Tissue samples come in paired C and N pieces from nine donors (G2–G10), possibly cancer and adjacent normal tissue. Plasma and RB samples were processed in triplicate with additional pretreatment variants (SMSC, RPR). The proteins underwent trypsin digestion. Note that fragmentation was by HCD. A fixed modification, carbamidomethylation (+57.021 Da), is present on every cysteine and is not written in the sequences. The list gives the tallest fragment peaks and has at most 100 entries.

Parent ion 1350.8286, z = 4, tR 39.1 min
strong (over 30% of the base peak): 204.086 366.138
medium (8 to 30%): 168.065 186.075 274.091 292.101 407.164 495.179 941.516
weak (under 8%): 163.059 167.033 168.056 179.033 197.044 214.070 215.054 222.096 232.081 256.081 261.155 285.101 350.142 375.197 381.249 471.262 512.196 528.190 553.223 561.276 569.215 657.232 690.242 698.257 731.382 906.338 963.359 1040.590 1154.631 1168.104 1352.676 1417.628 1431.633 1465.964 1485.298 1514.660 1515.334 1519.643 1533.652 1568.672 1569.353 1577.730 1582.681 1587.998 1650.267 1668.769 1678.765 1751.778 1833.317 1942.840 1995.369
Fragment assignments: none made
Match: no peptide assigned
Precursor neutral mass: 5399.285 Da